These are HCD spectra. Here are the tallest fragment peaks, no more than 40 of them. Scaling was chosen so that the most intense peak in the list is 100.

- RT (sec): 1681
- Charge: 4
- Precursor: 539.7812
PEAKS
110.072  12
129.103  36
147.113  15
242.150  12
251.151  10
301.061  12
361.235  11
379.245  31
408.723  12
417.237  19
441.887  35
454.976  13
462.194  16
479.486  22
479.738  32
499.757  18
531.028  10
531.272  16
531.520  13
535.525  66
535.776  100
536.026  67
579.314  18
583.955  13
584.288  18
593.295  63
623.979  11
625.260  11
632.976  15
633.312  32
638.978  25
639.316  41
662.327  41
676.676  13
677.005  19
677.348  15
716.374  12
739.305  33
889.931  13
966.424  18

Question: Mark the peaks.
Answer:
147.11: y1
579.31: y5
716.37: y6
499.76: y9²⁺
662.33: y12²⁺
441.89: y12³⁺
593.30: y16³⁺
638.98: y17³⁺
479.49: y17⁴⁺
676.68: y18³⁺
379.25: b3
417.24: b7²⁺
583.96: b16³⁺
632.98: b17³⁺
129.10: y1-H2O
361.24: b3-H2O
408.72: b7-NH3²⁺
535.53: precursor-NH3⁴⁺
251.15: int LH
110.07: immonium H
479.74: y17⁴⁺ M+1
535.78: precursor-NH3⁴⁺ M+1
536.03: precursor-NH3⁴⁺ M+2
584.29: b16³⁺ M+1
633.31: b17³⁺ M+1
639.32: y17³⁺ M+1
677.01: y18³⁺ M+1

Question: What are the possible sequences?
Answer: KLHPDKNPNNPNAHGDFLK
Match probability: 99%